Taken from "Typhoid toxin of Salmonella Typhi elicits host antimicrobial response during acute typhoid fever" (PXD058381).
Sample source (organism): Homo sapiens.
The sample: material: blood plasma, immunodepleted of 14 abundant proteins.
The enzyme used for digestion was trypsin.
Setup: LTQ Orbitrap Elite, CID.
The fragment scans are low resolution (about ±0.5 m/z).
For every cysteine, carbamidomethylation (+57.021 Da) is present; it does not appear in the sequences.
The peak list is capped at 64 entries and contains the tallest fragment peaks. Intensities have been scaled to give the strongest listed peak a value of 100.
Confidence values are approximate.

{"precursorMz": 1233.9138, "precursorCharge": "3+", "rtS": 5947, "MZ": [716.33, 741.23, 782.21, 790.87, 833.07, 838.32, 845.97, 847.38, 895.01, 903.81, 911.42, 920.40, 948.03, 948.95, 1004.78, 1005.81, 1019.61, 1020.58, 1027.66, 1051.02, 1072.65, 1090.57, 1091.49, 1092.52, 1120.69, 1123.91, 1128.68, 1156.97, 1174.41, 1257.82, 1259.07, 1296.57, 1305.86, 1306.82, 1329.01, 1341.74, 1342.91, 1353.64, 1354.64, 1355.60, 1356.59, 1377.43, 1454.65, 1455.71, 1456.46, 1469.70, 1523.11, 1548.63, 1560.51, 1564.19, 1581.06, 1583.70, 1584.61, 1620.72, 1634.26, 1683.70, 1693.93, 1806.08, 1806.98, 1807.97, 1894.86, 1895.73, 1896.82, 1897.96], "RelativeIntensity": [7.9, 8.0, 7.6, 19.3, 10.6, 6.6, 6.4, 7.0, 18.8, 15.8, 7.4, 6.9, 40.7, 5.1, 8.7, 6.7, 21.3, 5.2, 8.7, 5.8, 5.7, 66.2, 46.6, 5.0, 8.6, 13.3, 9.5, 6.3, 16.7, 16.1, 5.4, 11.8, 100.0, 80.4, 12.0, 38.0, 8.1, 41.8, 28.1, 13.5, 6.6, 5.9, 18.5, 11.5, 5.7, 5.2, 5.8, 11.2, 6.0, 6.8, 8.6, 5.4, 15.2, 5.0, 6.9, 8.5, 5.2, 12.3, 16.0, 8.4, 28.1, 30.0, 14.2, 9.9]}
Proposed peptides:
1. KCSGTEASVVAPPPVVLLPDVETPSEEDCMFGN(-nh3)GK: 0.35
2. another sequence or form: 0.65
Precursor neutral mass: 3698.720 Da
Interpreted peaks: y8 at 911.42 | y12 at 1353.64 | y13 at 1454.65 | y14 at 1583.70 | y17 at 1894.86 | y17++ at 948.03 | y18++ at 1004.78 | y24++ at 1305.86 | y31++ at 1634.26 | b9 at 920.40 | b10 at 1019.61 | b11 at 1090.57 | b18 at 1806.08 | b18++ at 903.81 | b22++ at 1123.91 | b23++ at 1174.41 | b7-H2O at 716.33 | b11-H2O at 1072.65 | b10 iso1 at 1020.58 | b11 iso1 at 1091.49 | y12 iso1 at 1354.64 | y13 iso1 at 1455.71 | b18 iso1 at 1806.98 | y17 iso1 at 1895.73